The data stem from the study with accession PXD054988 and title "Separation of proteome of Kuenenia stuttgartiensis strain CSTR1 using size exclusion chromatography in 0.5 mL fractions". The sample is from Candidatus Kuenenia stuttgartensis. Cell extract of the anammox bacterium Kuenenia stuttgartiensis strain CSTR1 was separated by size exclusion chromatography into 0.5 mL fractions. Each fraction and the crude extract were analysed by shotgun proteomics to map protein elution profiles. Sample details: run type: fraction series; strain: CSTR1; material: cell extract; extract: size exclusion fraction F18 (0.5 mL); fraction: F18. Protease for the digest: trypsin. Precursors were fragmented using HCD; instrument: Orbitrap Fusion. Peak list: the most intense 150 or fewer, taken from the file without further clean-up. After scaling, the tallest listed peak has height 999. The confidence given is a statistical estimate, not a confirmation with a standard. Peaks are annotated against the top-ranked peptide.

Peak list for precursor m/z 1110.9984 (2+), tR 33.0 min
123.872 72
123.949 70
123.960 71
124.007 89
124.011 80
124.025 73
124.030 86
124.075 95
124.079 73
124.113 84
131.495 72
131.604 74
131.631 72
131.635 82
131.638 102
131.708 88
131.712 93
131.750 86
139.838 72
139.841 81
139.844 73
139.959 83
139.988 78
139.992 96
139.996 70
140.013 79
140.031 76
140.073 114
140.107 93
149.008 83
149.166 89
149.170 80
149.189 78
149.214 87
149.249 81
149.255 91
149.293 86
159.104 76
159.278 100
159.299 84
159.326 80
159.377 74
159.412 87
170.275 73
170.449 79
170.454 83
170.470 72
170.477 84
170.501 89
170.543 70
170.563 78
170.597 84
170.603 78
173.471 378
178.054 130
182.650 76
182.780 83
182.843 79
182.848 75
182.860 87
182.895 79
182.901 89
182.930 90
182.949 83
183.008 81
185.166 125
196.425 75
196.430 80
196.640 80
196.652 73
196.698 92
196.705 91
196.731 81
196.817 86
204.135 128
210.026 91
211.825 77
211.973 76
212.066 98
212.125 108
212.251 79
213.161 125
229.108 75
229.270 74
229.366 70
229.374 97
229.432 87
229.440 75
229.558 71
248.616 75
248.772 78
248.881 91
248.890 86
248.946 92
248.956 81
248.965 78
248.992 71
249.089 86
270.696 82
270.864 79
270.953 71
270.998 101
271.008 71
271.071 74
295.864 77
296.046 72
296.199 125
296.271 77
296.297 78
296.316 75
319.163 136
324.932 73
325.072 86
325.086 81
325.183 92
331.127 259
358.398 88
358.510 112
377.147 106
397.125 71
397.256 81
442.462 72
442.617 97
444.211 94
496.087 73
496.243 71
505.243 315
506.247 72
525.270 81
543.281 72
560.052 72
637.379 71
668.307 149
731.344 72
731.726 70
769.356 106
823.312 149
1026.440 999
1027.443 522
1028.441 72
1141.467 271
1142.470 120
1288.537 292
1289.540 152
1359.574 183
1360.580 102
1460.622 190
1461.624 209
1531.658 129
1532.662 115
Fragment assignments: 204.14 [y2 +GK], 319.16 [y3 +D], 505.24 [y4 +W], 668.31 [y5 +Y], 769.36 [y6 +T], 1026.44 [y8 +PC[Carbamidomethyl]], 1141.47 [y9 +D], 1288.54 [y10 +F], 1359.57 [y11 +A], 1460.62 [y12 +T], 1531.66 [y13 +A], 213.16 [b2 +VL], 543.28 [b5 +TND], 296.20 [b3-H2O], 525.27 [b5-H2O], 185.17 [a2], 331.13 [internal-TND], 377.15 [internal-NDF], 444.21 [internal-LTND], 823.31 [internal-PC[Carbamidomethyl]TYWD], 506.25 [y4 13C], 1027.44 [y8 13C], 1028.44 [y8 13C2], 1142.47 [y9 13C], 1289.54 [y10 13C], 1360.58 [y11 13C], 1461.62 [y12 13C], 1532.66 [y13 13C]
ID: VLTNDFATAFDPC[Carbamidomethyl]TYWDGK
Confidence: very high
Alternative assignments: none in contention
Modifications: carbamidomethylation on C13
Chemical formula: C101H141N23O32S
Cleavages seen: 13 of 18
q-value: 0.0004
Organism: Kuenenia stuttgartiensis
Stretches of unproven order: V1-L2, T3-D5, P12-C13, G18-K19